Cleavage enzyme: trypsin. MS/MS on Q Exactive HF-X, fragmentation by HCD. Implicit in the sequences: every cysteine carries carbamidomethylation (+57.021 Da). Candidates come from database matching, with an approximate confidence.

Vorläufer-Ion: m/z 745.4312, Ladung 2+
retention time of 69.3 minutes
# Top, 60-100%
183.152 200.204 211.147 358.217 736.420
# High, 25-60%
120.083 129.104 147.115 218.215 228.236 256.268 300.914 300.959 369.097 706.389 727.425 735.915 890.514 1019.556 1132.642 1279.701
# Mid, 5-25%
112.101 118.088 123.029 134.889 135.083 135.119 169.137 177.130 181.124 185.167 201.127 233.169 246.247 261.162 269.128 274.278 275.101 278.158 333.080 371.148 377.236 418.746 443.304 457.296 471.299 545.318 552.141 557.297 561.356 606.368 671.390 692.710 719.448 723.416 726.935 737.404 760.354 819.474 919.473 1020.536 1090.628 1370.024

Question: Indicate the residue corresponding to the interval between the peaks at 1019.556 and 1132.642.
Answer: The gap comes to 113.086. The residue that fits is leucine or isoleucine (L/I), residue mass 113.084.

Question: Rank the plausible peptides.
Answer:
1. PLFIEALTDIVMK	99%

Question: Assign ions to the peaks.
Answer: y1 147.115 | y2 278.158 | y6 706.389 | y7 819.474 | y8 890.514 | y9 1019.556 | y10 1132.642 | y11 1279.701 | b2 211.147 | b3 358.217 | b4 471.299 | b6 671.390 | y1-H2O 129.104 | a2 183.152 | a4 443.304 | precursor-H2O++ 736.420 | int(LF-CO) 233.169 | int(LF) 261.162 | immonium F 120.083

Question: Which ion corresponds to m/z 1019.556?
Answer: At m/z 1019.556 the ion is y9, which denotes the last 9 residues (EALTDIVMK), charge 1+.

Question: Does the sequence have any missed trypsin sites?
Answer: No missed cleavages.

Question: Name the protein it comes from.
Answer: Coproporphyrin III ferrochelatase (hemH, A0A2X0R689, Brochothrix thermosphacta), residues 292 to 304.